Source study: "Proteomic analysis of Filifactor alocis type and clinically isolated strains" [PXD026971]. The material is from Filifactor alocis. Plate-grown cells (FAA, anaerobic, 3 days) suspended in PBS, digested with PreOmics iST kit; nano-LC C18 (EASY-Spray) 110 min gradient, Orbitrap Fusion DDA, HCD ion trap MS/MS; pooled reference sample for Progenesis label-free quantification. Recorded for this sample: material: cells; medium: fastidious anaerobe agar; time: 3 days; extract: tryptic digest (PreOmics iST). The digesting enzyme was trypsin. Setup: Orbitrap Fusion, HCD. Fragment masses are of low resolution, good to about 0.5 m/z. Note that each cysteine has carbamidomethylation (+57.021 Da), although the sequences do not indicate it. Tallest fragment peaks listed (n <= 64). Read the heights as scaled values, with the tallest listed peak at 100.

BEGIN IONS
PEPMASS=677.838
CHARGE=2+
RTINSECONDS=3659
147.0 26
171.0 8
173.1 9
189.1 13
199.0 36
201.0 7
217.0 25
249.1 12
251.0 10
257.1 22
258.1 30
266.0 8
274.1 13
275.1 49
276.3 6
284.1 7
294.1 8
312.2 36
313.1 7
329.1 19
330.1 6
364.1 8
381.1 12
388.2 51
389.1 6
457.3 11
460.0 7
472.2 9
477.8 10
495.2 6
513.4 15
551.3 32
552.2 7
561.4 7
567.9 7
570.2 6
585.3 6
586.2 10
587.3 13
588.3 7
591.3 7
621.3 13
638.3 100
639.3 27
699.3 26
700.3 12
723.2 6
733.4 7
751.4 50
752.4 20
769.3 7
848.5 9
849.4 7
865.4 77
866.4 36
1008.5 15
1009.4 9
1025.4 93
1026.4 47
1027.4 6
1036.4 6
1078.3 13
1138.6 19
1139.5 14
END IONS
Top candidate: ESLCNLSYLQK (99%)
Formula: C58H95N15O20S
Calculated monoisotopic mass: 1353.6599 Da
Intensity explained: 77%
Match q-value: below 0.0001
Neutral mass: 1353.661 Da
Residues the ladder does not order: E1-S2
Labelled peaks: y1 = 147.0, a2 = 189.1, b2-H2O = 199.0, b2 = 217.0, y2-H2O = 257.1, y2-NH3 = 258.1, y2 = 275.1, b3-H2O = 312.2, y3 = 388.2, y3 M+1 = 389.1, b4-H2O = 472.2, y8++ = 513.4, y4 = 551.3, y4 M+1 = 552.2, b5-H2O = 586.2, y5-NH3 = 621.3, y5 = 638.3, y5 M+1 = 639.3, b6-H2O = 699.3, b6-H2O M+1 = 700.3, y6-H2O = 733.4, y6 = 751.4, y6 M+1 = 752.4, y7-NH3 = 848.5, y7 = 865.4, y7 M+1 = 866.4, y8-NH3 = 1008.5, y8-NH3 M+1 = 1009.4, y8 = 1025.4, y8 M+1 = 1026.4, y9 = 1138.6, y9 M+1 = 1139.5